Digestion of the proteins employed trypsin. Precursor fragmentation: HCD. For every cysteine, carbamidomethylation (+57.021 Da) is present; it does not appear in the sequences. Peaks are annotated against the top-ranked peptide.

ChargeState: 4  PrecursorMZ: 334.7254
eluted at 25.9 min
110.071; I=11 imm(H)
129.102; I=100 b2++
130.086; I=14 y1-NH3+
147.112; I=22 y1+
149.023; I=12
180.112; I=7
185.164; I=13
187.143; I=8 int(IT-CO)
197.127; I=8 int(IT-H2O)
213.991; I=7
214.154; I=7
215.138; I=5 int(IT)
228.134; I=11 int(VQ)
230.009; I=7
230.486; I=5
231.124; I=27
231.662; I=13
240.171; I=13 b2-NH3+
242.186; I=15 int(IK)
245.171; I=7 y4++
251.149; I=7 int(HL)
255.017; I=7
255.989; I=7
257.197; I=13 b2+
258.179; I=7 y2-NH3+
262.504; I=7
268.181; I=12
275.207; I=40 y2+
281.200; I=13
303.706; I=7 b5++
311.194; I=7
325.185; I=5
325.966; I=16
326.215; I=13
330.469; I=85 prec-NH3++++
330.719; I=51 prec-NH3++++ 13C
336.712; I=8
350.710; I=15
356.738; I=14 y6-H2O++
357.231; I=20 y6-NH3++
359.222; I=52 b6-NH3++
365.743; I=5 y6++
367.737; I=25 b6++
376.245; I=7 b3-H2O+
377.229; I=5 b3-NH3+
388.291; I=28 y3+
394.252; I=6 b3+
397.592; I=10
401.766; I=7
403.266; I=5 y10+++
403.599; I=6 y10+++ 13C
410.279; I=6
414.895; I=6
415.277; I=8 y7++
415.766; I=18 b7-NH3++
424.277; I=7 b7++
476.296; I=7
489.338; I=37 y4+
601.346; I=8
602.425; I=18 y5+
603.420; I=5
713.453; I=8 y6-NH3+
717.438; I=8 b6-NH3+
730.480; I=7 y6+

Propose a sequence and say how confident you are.
KKHLVQITIKK, 99%

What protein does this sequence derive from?
Translation initiation factor IF-3, mitochondrial (MTIF3, Q9H2K0), residues 185 to 195.

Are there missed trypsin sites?
Missed after K1, K2 and K10; count 3.

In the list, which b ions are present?
b2, b3, b5, b6 and b7.